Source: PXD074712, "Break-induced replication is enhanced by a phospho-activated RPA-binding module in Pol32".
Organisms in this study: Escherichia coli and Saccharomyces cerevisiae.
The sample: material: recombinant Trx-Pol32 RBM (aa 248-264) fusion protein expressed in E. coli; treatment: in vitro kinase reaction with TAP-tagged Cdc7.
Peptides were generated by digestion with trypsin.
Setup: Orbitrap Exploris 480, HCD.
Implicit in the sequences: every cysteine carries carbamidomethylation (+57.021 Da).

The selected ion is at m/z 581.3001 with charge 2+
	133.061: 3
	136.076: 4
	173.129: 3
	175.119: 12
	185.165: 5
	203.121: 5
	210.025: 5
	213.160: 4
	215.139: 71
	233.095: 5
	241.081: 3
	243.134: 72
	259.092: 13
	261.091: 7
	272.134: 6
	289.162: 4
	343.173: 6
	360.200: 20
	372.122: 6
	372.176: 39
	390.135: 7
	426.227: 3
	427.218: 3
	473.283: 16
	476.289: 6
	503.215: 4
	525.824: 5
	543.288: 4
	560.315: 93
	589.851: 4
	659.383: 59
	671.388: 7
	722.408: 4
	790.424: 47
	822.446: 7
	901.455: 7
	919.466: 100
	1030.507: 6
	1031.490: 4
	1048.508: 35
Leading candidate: IEEMVSIANR 0.99
Mods: none; Molecular formula: C48H84N14O17S; Monoisotopic mass: 1160.5860 Da; Error: -0.3 ppm; Matched intensity: 90%; Bonds covered: 9 of 9; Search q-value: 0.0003; Protein: Blue light- and temperature-regulated antirepressor BluF (bluF, P75990); Protein positions: 20-29; Organism: Escherichia coli; Observed mass: 1160.586 Da
What each peak is: 919.466 y8; 560.315 y5; 243.134 b2; 215.139 a2; 659.383 y6; 790.424 y7; 372.176 b3; 1048.508 y9; 360.200 y3; 473.283 y4; 259.092 internal EE; 175.119 y1; 390.135 internal EEM; 901.455 y8-H2O; 261.091 internal EM; 272.134 y2-NH3; 343.173 y3-NH3; 372.122 internal EEM-H2O; 1030.507 y9-H2O; 233.095 internal EM-CO; 289.162 y2; 1031.490 y9-NH3; 503.215 b4; 543.288 y5-NH3; 241.081 internal EE-H2O